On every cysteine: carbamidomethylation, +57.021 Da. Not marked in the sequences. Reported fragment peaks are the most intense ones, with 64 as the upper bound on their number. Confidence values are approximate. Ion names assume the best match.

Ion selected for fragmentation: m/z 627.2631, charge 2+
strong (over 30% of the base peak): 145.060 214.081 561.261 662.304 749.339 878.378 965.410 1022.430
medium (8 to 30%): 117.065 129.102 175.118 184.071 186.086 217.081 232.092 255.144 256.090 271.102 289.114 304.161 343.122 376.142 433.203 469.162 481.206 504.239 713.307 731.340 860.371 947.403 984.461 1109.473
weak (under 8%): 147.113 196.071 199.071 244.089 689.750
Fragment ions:
y1: 175.118
y2: 304.161
y3: 433.203
y4: 504.239
y5: 561.261
y6: 662.304
y7: 749.339
y8: 878.378
y9: 965.410
y10: 1022.430
y11: 1109.473
b2: 145.060
b3: 232.092
b4: 289.114
b5: 376.142
y7-H2O: 731.340
y8-H2O: 860.371
y9-H2O: 947.403
b3-H2O: 214.081
b4-H2O: 271.102
a2: 117.065
int(SE-H2O): 199.071
int(SE): 217.081
Peptide: SGSGSESTGAEER (confidence 99%)
Modified residues: none | Elemental formula: C46H76N16O25 | Precursor error: -4.1 ppm | Intensity explained: 84% | Bonds covered: 11 of 12 | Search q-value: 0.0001 | Protein: E3 ubiquitin-protein ligase TRIP12 (TRIP12, Q14669) | Protein positions: 159-171 | Taxon: Homo sapiens

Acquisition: Biological source: Homo sapiens. Protein cleavage by trypsin. The spectra come from Orbitrap Exploris 480, and fragmentation was by HCD.